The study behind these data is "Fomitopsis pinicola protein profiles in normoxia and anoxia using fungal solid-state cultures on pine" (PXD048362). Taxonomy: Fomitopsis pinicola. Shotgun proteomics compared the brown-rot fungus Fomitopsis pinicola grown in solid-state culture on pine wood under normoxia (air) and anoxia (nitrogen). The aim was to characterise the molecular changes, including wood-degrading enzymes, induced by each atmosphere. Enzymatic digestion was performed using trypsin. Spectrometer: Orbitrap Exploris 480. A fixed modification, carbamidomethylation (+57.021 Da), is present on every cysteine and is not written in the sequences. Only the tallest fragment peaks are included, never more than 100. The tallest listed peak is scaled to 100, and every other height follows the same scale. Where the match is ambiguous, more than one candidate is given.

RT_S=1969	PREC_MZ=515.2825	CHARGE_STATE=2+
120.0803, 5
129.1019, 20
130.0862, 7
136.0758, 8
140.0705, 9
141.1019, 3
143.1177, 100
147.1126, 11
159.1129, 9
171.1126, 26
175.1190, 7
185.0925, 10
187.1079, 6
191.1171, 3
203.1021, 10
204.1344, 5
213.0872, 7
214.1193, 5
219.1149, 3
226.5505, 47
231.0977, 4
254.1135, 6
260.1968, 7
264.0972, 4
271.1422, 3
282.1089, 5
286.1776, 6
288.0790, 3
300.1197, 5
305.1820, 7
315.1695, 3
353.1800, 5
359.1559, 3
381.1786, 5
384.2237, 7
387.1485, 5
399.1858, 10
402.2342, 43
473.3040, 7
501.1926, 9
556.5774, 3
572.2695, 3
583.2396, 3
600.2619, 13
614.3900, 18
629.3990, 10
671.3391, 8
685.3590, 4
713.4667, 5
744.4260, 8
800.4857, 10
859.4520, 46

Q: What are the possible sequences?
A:
* AVDDGVNVIK, 99%

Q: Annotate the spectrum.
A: 147.1126 is y1 +K | 260.1968 is y2 +I | 473.3040 is y4 +NV | 629.3990 is y6 +GV | 744.4260 is y7 +D | 859.4520 is y8 +D | 171.1126 is b2 +AV | 129.1019 is y1-H2O | 130.0862 is y1-NH3 | 143.1177 is a2 | 271.1422 is GVN internal | 387.1485 is VDDG internal
Probable co-eluting peptide: ETSVVLPTGK [z=2] - 204.1344 is y2 | 231.0977 is b2 | 305.1820 is y3 | 402.2342 is y4 | 614.3900 is y6 | 800.4857 is y8